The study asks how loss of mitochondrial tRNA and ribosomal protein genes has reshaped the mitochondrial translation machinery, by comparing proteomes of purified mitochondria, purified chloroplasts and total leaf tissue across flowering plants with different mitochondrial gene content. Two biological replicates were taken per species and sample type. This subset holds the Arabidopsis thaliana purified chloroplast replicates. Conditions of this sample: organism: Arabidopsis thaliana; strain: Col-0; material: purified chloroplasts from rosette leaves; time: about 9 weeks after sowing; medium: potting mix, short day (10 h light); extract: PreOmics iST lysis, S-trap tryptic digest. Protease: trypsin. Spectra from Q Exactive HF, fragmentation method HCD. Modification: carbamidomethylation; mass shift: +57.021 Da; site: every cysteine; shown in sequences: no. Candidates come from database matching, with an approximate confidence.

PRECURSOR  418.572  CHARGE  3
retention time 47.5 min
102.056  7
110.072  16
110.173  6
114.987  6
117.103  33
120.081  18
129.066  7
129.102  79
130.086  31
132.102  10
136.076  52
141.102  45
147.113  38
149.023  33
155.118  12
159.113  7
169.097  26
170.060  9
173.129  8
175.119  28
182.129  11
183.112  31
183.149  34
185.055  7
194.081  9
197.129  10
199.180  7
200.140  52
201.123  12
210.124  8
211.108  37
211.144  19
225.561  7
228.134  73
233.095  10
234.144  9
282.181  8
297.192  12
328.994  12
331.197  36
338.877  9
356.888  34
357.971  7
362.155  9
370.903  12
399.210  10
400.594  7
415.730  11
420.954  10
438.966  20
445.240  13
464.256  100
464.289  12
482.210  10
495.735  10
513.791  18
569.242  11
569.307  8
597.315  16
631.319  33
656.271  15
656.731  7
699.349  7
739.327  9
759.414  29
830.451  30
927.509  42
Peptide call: VQVPAKWNPSK (very strong)
Molecular formula: C58H92N16O15; Monoisotopic mass: 1252.6928 Da; Bonds covered: 9 of 10; Protein: Oxygen-evolving enhancer protein 2-1, chloroplastic (PSBP1, Q42029); Position in protein: 105-115; Observed mass: 1252.694 Da; Stretches of unproven order: V1-Q2
Matched peaks: y1-18 129.102, y1-17 130.086, internal-PA-28 141.102, y1 147.113, internal-PA 169.097, internal-VP 197.129, a2 200.140, b2-18 210.124, b2-17 211.108, b2 228.134, y2 234.144, internal-PAK 297.192, y3 331.197, y7(2+) 415.730, y4 445.240, y8(2+) 464.256, y9(2+) 513.791, y10-17(2+) 569.307, internal-PAKWN 597.315, y5 631.319, y6 759.414, y7 830.451, y8 927.509